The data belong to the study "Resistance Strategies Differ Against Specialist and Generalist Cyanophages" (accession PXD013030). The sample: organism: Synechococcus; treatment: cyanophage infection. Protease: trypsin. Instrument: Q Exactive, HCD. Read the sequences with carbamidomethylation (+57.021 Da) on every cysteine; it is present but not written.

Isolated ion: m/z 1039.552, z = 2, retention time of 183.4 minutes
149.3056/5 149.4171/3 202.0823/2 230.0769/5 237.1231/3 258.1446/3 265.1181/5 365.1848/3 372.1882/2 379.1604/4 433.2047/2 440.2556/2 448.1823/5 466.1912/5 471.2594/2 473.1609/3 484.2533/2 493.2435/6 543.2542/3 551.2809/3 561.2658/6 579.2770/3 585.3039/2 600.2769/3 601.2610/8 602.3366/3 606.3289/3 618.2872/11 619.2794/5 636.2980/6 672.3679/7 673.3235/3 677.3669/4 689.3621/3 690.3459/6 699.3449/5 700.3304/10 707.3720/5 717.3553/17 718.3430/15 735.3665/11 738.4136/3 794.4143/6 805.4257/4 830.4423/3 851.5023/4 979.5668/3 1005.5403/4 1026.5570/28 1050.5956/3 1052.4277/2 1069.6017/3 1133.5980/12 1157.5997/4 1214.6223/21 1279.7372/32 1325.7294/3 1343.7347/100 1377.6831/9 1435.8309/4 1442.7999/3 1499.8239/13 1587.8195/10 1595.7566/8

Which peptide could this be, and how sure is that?
TYNSLGVPIGATVQAIQAM[Oxidation]K (high, 99%)

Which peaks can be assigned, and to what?
internal-NS 202.0823; a2+ 237.1231; internal-SLG 258.1446; b2+ 265.1181; y3+ 365.1848; internal-NSLG 372.1882; b3+ 379.1604; b4-H2O+ 448.1823; b4+ 466.1912; y4+ 493.2435; a5+ 551.2809; b5-H2O+ 561.2658; b5+ 579.2770; y5+ 606.3289; b6-H2O+ 618.2872; b6+ 636.2980; y13++ 672.3679; y6+ 677.3669; a7+ 707.3720; b7-H2O+ 717.3553; b7-NH3+ 718.3430; b7+ 735.3665; y7+ 805.4257; y9+ 1005.5403; y11-CH4SO+ 1069.6017; y11+ 1133.5980; y13-CH4SO+ 1279.7372; y13-H2O+ 1325.7294; y13+ 1343.7347; y15-CH4SO+ 1435.8309; y14+ 1442.7999; y15+ 1499.8239